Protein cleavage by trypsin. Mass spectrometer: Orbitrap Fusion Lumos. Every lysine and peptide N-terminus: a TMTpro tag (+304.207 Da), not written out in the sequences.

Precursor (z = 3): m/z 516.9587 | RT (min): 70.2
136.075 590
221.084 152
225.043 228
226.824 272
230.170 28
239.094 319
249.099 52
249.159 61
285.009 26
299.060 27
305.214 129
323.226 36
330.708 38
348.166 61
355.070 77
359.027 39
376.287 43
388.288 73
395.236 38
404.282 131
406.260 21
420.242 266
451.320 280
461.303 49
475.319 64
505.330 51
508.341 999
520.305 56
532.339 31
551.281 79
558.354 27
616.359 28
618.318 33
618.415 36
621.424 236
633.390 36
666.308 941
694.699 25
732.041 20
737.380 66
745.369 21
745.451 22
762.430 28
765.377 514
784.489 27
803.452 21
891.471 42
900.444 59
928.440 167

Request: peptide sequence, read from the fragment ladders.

Converting the precursor at m/z 516.9587 (3+) to neutral mass gives 1547.854 Da.

y series from the C-terminal end, starting value H2O + H+ (19.018):
y1 451.320: +432.302 = K(+304.21)
y2 508.341: +57.021 = G
y3 621.424: +113.083 = L/I
y4 784.489: +163.065 = Y
Taking the last y ion from MH+ leaves 764.37 = an unread stretch

b series from the N-terminal end, starting value H+ (1.007):
b1 420.242: +419.235 = maybe D, after taking off the terminal +304.21
b2 551.281: +131.039 = M
b3 666.308: +115.027 = D
b4 765.377: +99.069 = V
b5 928.440: +163.063 = Y
Delta (MH+ - H2O - last b): 602.41 = an unread stretch

From these steps alone: <gap 419.235>MDVYLGK. Leu and Ile weigh the same, so both are written L.

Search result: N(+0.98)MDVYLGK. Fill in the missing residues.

Gap 419.235 -> (+304.21)-N(+0.98) (419.234)
Its calculated mass is 1547.851 Da, and the precursor gives 1547.854.

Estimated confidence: firm
Ions assigned: 136.08 [imm(Y)], 305.21 [cleaved tag], 420.24 [b1], 451.32 [y1], 508.34 [y2], 551.28 [b2], 621.42 [y3], 666.31 [b3], 737.38 [a4], 765.38 [b4], 784.49 [y4], 900.44 [a5], 928.44 [b5]